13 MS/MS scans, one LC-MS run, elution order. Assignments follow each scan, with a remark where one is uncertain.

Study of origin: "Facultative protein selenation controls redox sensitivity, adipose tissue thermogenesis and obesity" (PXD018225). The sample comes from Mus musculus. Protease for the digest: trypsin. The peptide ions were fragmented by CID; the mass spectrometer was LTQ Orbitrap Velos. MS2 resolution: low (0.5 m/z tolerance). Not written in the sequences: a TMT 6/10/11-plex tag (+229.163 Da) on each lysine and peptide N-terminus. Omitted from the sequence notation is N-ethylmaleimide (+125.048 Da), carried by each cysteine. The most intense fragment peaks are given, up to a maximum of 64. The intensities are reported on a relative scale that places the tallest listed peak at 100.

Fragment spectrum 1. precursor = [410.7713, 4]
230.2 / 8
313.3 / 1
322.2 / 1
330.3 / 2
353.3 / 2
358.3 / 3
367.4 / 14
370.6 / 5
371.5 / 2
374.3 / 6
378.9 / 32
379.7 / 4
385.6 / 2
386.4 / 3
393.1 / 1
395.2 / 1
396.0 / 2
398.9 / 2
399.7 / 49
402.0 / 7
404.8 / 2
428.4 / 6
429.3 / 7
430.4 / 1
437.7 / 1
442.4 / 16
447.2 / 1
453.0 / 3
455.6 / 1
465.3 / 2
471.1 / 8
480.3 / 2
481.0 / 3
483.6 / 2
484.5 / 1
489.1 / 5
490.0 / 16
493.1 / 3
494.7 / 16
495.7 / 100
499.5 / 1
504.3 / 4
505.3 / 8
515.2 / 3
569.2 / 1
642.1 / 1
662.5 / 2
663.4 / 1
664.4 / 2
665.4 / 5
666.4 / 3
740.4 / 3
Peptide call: none found

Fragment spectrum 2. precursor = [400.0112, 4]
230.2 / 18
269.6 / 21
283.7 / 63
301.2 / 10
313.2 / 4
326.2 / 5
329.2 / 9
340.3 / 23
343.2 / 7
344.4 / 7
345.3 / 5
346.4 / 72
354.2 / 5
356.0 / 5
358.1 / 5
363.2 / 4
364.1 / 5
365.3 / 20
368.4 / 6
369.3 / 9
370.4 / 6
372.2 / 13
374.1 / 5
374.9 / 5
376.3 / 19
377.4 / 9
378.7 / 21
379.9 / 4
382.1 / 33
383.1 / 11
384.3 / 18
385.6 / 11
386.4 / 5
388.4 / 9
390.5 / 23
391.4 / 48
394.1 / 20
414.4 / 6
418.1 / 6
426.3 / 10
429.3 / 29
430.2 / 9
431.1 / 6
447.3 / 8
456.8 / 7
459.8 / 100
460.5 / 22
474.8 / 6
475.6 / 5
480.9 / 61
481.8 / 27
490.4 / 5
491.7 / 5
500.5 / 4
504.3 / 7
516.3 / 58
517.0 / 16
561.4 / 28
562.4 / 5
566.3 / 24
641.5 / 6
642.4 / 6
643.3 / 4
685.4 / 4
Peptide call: AGAHLKGGAK (almost certain)
Assigned peaks:
459.8: y5 2+
346.4: b6 3+
283.7: b4 2+
516.3: y6 2+
429.3: b3
561.4: y4
566.3: b4
390.5: y7 3+
340.3: b5 2+ or b2-H2O
376.3: y1
301.2: b1
430.2: b3 isotope
447.3: y2
504.3: y3
562.4: y4 isotope

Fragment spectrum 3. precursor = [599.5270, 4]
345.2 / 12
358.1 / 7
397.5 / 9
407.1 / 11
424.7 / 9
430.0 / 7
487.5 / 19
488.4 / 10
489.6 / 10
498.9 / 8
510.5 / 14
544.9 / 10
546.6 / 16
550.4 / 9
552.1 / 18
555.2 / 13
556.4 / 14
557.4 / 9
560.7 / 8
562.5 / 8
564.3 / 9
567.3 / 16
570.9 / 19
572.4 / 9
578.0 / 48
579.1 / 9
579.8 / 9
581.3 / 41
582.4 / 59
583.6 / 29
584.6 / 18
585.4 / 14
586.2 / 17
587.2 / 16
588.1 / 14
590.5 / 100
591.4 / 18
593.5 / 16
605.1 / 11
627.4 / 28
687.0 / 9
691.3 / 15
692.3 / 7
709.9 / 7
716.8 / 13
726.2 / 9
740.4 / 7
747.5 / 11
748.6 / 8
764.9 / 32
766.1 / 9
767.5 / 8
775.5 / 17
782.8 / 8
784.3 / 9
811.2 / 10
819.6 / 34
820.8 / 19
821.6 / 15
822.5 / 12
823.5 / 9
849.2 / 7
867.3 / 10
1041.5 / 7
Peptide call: not identified

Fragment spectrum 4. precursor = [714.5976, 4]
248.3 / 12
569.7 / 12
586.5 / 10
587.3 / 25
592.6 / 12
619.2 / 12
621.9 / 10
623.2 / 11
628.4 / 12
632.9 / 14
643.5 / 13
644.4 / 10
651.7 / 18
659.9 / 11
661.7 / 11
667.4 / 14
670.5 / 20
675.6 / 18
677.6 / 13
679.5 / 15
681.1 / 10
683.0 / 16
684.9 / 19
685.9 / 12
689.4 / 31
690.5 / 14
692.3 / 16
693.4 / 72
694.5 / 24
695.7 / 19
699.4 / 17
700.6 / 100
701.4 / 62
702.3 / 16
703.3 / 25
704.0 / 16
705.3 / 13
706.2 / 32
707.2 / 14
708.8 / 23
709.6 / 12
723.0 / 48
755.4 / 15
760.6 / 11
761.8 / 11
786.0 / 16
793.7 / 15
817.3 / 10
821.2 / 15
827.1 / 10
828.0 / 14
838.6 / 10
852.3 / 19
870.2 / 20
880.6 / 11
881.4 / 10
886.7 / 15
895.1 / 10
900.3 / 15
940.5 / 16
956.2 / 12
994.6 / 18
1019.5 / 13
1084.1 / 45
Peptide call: unknown

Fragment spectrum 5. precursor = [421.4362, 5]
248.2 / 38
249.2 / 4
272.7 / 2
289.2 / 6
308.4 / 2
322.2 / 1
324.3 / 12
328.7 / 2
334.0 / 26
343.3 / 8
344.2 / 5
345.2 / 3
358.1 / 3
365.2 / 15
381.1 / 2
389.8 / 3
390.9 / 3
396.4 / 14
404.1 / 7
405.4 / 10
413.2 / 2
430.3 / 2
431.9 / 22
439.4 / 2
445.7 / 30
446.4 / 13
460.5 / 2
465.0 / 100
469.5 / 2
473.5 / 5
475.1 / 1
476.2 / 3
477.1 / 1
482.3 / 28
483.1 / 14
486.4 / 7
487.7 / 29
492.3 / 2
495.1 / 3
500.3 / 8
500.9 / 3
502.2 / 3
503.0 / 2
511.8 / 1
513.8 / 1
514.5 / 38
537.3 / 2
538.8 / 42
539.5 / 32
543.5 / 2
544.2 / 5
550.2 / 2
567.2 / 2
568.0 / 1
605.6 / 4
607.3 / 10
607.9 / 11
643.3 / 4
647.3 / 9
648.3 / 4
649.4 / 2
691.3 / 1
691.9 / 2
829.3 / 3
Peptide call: LLIYSASYRYTGVPDR (about even)
Assigned peaks:
445.7: b6 2+
482.3: y8 2+
607.3: y10 2+
405.4: y10 3+
343.3: b1
486.4: y4

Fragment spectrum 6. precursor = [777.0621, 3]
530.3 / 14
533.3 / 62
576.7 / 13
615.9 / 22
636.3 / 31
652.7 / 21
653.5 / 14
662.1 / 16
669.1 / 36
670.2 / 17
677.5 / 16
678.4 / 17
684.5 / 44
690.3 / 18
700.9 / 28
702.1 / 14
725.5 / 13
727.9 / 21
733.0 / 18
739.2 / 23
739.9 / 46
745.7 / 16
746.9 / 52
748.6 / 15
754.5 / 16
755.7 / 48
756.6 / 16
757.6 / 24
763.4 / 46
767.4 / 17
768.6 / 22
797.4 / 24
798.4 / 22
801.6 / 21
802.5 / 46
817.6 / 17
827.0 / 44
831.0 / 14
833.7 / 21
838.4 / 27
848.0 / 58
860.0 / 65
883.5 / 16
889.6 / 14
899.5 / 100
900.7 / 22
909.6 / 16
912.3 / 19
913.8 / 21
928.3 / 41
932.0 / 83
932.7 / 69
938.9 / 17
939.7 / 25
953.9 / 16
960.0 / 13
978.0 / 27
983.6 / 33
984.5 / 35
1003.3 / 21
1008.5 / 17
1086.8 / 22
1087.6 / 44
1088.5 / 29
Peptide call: unassigned

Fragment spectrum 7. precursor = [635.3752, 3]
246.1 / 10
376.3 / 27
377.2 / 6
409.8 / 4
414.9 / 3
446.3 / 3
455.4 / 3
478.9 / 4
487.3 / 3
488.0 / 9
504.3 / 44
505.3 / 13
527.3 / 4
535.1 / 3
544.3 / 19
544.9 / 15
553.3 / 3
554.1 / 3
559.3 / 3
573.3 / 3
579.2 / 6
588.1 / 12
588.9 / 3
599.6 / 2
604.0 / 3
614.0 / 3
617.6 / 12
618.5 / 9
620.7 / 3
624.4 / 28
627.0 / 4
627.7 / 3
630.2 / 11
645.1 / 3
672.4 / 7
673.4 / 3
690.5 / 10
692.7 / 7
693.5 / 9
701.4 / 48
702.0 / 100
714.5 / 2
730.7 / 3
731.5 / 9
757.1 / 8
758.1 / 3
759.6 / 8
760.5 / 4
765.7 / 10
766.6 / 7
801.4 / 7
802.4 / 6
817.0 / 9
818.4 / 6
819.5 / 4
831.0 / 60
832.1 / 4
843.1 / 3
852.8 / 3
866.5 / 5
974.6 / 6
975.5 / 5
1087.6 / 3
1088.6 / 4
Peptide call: AGQMANTLSALLQK (about even)
Assigned peaks:
701.4: b12 2+
504.3: y2
376.3: y1
505.3: y2 isotope
617.6: y3
588.1: b10 2+
377.2: y1 isotope
730.7: y4

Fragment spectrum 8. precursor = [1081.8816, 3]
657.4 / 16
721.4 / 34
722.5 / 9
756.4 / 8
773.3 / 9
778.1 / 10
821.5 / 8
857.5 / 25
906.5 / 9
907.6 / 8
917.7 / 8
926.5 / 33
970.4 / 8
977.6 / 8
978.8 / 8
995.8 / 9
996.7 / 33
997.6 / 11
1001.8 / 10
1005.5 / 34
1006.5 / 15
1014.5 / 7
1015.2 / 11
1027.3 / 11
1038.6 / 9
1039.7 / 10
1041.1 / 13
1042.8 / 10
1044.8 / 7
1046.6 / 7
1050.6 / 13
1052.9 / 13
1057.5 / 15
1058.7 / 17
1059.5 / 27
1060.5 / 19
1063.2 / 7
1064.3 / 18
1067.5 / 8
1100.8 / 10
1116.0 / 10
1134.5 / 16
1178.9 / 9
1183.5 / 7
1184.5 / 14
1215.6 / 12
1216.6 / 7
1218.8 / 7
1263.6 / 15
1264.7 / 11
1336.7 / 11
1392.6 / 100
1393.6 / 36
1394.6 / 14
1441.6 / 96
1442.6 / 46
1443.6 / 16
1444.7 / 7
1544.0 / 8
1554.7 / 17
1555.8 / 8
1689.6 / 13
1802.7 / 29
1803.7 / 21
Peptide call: no confident match

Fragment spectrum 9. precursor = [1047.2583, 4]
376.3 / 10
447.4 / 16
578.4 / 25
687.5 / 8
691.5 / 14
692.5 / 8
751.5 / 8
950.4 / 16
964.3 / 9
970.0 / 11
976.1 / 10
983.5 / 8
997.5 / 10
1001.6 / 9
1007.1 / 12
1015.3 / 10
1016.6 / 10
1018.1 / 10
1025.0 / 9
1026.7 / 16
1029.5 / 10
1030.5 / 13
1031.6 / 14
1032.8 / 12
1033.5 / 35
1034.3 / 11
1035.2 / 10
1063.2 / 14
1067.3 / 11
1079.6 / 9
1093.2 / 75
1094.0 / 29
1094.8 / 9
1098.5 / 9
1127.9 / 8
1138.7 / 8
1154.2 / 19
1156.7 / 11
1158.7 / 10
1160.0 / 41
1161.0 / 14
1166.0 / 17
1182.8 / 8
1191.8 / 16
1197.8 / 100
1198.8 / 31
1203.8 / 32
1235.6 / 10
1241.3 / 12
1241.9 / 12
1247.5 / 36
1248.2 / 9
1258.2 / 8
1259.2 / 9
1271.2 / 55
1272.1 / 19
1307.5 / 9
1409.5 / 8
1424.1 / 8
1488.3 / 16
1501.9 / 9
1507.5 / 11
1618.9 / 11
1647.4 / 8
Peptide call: CWSSDTYNPVPGVMHGVPSSNNYQGGFGTTLMAK (highly likely)
Assigned peaks:
1197.8: b7
1093.2: b17 2+
1198.8: b7 isotope
578.4: y3
1488.3: b24 2+
950.4: y7
447.4: y2
691.5: y4
1507.5: b10 or b25-H2O 2+
997.5: y27 3+
1015.3: b15 2+
376.3: y1
1079.6: y19 2+ or y8-H2O
1001.6: y17 2+
1424.1: b23 2+
1647.4: b28 2+

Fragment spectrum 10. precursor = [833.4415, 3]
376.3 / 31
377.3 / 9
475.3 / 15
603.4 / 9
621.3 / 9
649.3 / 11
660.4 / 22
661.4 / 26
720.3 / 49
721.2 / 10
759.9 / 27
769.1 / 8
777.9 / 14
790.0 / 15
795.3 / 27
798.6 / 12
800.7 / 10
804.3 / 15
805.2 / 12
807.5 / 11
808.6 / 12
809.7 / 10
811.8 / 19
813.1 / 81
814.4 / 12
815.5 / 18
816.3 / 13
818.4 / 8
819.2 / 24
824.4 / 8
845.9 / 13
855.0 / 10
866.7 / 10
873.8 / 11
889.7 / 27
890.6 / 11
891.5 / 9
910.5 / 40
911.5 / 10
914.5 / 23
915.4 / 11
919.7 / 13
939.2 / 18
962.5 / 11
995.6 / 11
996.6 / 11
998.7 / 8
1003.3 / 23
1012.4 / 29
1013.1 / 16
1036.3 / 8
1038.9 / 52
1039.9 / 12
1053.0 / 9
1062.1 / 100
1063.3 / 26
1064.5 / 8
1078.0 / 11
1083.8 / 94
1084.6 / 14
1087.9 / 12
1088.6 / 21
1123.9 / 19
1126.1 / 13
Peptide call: TFGCGSAIASSSLATEWVK (highly likely)
Assigned peaks:
1062.1: b18 2+
910.5: b16-H2O 2+
376.3: y1
661.4: y3
804.3: b14 2+
475.3: y2
919.7: b16 2+
962.5: y6
855.0: b15 2+
377.3: y1 isotope
769.1: b13 2+

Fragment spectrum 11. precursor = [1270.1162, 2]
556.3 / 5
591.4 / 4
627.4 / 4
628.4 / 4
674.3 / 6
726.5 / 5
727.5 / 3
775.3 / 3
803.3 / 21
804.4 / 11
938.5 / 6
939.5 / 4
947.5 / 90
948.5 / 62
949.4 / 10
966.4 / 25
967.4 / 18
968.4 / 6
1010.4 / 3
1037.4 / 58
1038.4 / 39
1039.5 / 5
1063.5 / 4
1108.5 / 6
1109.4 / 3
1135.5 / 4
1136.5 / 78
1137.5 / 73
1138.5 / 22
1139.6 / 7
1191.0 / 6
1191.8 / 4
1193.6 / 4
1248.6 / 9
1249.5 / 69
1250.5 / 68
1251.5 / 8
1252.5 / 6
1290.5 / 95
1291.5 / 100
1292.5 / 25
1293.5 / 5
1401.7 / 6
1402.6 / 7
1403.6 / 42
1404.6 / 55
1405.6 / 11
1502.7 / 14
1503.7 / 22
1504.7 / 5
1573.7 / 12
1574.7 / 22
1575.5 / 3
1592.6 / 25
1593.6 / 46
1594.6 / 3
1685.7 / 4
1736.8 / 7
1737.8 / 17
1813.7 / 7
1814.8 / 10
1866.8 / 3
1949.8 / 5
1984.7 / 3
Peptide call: DCTEYAVLPMDGATLAEVMR (highly likely)
Assigned peaks:
1290.5: y12
947.5: y9
1136.5: b7
1249.5: b8
948.5: y9 isotope
1037.4: b6
1403.6: y13
1038.4: b6 isotope
966.4: b5
1592.6: b11
1574.7: b11-H2O
803.3: b4
967.4: b5 isotope
1502.7: y14
1573.7: y15
804.4: b4 isotope
1736.8: y16
674.3: b3
1108.5: a7
938.5: a5
1193.6: y11
775.3: a4
1575.5: b11-H2O isotope

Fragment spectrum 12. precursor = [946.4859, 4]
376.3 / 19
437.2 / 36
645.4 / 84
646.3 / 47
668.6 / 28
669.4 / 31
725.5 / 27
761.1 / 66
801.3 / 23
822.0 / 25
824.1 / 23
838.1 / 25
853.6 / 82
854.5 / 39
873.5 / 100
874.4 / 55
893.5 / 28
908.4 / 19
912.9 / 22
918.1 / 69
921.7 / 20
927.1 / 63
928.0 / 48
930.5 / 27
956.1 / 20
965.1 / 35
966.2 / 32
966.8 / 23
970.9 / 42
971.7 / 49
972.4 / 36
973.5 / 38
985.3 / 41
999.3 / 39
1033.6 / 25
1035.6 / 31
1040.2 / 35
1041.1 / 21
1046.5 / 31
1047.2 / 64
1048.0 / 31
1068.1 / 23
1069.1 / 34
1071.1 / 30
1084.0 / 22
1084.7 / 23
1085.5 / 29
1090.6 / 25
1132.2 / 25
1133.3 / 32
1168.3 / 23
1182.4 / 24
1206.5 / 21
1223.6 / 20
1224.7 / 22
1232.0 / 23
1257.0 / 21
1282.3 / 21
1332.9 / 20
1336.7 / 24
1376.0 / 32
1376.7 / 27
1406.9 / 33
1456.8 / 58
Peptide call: NYDGDVQSDILAQGFGSLGLMTSVLVCPDGK (highly likely)
Assigned peaks:
873.5: y5
645.4: y4
918.1: b15-H2O 2+
927.1: b15 2+
874.4: y5 isotope
646.3: y4 isotope
999.3: b17 2+
437.2: y5 2+
972.4: y6
1046.5: b18-H2O 2+
1085.5: y7
893.5: b6
725.5: b11 2+
1090.6: b8-H2O
1132.2: y19 2+
1336.7: b10
1068.1: y18 2+
1084.0: b19 2+
1257.0: b22 2+
1206.5: b9-NH3 or b21 2+
1223.6: b9
376.3: y1

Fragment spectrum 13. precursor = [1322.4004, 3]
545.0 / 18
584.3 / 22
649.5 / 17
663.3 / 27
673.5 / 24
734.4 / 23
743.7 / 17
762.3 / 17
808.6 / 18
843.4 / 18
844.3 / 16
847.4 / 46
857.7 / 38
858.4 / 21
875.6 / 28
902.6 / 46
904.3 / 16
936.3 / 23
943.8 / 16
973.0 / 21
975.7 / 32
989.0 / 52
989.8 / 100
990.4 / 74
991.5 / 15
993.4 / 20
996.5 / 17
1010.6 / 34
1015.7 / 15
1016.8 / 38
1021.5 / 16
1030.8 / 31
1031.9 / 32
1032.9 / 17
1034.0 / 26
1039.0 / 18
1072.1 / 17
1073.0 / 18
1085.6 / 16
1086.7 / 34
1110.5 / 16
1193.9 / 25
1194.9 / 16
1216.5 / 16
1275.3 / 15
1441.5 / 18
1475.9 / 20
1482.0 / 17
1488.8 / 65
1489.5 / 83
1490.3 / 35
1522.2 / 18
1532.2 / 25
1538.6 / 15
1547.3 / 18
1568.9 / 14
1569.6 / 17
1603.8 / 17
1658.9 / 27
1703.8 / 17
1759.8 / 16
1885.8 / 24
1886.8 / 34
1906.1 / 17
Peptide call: NFSAIINPPQACILAIGASEDKLIPADNEK (highly likely)
Assigned peaks:
989.8: b7
1488.8: y23 2+
902.6: y6
1086.7: b8
1030.8: b17-H2O 2+
875.6: b6
1658.9: y26 2+
734.4: y4
1475.9: b23 2+
649.5: b4
743.7: y9 2+
1015.7: y7